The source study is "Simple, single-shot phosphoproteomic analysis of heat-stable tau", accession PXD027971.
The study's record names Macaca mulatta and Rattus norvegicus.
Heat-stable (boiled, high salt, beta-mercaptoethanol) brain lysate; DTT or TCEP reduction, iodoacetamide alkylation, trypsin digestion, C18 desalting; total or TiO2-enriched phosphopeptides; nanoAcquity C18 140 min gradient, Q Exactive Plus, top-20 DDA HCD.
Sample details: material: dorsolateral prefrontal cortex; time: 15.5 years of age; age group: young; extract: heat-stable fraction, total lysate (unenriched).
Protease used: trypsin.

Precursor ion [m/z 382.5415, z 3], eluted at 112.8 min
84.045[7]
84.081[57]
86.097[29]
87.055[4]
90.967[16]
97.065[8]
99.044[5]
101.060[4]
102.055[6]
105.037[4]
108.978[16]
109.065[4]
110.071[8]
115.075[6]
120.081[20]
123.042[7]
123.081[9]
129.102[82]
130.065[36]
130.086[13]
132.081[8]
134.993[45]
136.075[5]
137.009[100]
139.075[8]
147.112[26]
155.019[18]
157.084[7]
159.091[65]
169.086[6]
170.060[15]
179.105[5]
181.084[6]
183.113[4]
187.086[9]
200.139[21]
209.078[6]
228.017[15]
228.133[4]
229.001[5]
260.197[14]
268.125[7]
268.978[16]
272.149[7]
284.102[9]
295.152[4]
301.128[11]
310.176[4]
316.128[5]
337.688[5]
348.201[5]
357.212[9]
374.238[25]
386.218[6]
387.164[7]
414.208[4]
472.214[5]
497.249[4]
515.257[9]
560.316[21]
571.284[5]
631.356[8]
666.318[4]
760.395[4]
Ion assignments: 84.045 -> imm. E-H2O, 84.081 -> imm. K-NH3, 86.097 -> imm. L/I, 87.055 -> imm. N, 102.055 -> imm. E, 129.102 -> y1-H2O+, 130.086 -> y1-NH3+, 147.112 -> y1+, 159.091 -> imm. W, 183.113 -> b2-NH3+, 200.139 -> b2+, 260.197 -> y2+, 272.149 -> y4-NH3++, 357.212 -> y3-NH3+, 374.238 -> y3+, 386.218 -> b3+, 387.164 -> WEA internal, 497.249 -> b4-H2O+, 515.257 -> b4+, 560.316 -> y4+, 631.356 -> y5+, 760.395 -> y6+
Best match: AKWEAWNLK (confidence 0.99)
Calculated mass: 1144.6029 Da
Matched intensity: 47%
Cleavages seen: 7 of 8
Observed mass: 1144.603 Da
Order not fixed by the main ion series: A1-K2